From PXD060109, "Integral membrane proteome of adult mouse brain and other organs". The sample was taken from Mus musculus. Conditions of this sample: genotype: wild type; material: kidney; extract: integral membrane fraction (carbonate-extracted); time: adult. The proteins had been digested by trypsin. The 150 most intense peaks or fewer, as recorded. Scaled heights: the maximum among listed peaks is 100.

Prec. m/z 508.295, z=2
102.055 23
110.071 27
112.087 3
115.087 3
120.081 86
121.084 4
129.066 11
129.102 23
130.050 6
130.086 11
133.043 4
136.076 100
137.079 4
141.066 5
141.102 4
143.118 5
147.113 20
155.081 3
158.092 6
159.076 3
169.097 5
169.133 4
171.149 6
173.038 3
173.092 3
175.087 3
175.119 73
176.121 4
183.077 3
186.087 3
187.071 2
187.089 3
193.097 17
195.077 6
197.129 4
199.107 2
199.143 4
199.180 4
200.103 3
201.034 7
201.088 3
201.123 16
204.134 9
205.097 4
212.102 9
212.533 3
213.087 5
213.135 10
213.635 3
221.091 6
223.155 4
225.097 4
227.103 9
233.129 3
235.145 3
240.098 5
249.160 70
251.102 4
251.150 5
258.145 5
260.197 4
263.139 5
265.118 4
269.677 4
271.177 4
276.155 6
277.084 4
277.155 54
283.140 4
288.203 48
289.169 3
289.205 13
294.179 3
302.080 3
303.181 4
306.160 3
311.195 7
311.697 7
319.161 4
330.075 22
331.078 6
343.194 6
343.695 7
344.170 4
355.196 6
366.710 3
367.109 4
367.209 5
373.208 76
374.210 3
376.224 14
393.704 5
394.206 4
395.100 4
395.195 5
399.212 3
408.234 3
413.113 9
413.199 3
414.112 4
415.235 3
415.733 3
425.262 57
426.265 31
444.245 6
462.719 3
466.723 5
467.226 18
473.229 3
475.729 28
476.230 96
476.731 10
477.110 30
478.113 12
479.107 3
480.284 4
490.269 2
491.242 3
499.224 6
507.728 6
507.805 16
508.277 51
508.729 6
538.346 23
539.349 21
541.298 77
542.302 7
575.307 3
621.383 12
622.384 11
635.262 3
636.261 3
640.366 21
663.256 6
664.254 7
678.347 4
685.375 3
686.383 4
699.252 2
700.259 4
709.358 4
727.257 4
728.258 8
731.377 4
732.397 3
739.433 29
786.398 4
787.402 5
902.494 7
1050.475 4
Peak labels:
136.076	imm Y
541.298	y5
373.208	y3
249.160	a2
277.155	b2
739.433	y7
102.055	imm E
129.102	y1-H2O
640.366	y6
147.113	y1
376.224	b3
130.086	y1-NH3
542.302	y5 isotope
902.494	y8
355.196	y3-H2O
444.245	y4
276.155	y2
258.145	y2-H2O
395.195	internal PAPE
137.079	imm Y isotope
374.210	y3 isotope
Ranking:
1) LYVVPAPEK - 99%
Mods: none
Intensity explained: 32%
Bonds covered: 8 of 8
Species: Mus musculus
Neutral mass: 1014.575 Da
Residues whose order the peaks leave open: none